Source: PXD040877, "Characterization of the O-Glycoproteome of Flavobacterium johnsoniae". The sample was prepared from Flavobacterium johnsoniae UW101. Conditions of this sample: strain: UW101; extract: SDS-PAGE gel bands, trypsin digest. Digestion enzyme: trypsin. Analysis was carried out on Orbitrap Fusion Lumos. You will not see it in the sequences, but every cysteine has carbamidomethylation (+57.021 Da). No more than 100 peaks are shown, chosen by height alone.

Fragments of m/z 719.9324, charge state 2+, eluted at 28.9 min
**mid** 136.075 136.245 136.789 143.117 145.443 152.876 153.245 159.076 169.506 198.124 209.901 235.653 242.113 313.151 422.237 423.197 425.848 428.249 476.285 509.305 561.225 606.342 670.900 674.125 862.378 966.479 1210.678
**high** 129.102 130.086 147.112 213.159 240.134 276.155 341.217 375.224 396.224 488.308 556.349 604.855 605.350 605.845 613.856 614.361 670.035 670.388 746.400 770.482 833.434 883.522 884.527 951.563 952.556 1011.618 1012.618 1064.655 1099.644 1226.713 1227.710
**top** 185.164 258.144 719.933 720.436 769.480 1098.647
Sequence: VLQSKNPALLVEK
Confidence: 0.99
Modifications: none | Precursor error: -3.7 ppm | Explained intensity: 75% | Organism: Flavobacterium johnsoniae | Measured neutral mass: 1437.850 Da | Order not fixed by the main ion series: V1-L2, P7-L9
Explained peaks:
y1: 147.112
y2: 276.155
y3: 375.224
y4: 488.308
y7: 769.480
y8: 883.522
y9: 1011.618
y10: 1098.647
y11: 1226.713
y11^2: 613.856
b2: 213.159
b3: 341.217
b4: 428.249
b5: 556.349
b6: 670.388
b9: 951.563
b9^2: 476.285
b10: 1064.655
y1-H2O: 129.102
y1-NH3: 130.086
y2-H2O: 258.144
y11-H2O^2: 604.855
y11-NH3^2: 605.350
a2: 185.164
p^2: 719.933
internal NPAL: 396.224
y11^2 isotope: 614.361
p^2 isotope: 720.436
y7 isotope: 770.482
y8 isotope: 884.527
y9 isotope: 1012.618
y10 isotope: 1099.644
y11 isotope: 1227.710